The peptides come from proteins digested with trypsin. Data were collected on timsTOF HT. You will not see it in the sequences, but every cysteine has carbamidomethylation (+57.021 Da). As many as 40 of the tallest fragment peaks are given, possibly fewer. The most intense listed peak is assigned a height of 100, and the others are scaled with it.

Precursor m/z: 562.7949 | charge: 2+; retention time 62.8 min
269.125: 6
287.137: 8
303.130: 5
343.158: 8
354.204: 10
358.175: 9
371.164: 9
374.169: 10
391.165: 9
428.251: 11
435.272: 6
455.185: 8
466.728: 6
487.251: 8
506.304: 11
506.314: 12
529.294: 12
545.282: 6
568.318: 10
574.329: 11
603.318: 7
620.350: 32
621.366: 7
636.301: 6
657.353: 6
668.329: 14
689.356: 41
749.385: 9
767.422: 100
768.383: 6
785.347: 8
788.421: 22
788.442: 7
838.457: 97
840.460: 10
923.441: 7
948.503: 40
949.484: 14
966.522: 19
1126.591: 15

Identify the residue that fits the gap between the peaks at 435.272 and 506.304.
That is a gap of 71.032, so it matches alanine (A) (residue mass 71.037).

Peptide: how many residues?
It has 10 residues.

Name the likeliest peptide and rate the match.
* ASQAFNAFLR	99%

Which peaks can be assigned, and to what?
269.125: b3-H2O | 287.137: b3 | 358.175: b4 | 435.272: y3 | 506.304: y4 | 603.318: y5-NH3 | 620.350: y5 | 767.422: y6 | 838.457: y7 | 949.484: y8-NH3 | 966.522: y8

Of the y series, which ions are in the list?
y3, y4, y5, y6, y7 and y8.